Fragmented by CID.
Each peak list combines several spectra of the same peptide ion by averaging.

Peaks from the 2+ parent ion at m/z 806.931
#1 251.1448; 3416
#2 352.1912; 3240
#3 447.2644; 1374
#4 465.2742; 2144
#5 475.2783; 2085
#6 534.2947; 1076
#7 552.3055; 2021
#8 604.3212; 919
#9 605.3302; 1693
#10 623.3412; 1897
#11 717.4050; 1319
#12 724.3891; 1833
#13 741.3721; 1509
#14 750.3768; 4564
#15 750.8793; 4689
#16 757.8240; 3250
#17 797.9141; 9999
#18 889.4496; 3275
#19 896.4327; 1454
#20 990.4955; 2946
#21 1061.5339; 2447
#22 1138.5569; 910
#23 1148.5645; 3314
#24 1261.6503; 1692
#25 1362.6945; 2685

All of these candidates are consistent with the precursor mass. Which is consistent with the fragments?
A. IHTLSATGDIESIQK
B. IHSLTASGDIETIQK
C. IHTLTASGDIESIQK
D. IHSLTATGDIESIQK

IHTLSATGDIESIQK, labeled A.

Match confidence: very strong
Annotated peaks: y4 475.2783, y5 604.3212, y6 717.4050, y8 889.4496, y9 990.4955, y10 1061.5339, y11 1148.5645, y12 1261.6503, y13 1362.6945, y14++ 750.3768, b2 251.1448, b3 352.1912, b4 465.2742, b5 552.3055, b6 623.3412, b7 724.3891, b9 896.4327, b11 1138.5569, y14-H2O++ 741.3721, b4-H2O 447.2644, b5-H2O 534.2947, b6-H2O 605.3302, prec-H2O++ 797.9141, y14++ M+1 750.8793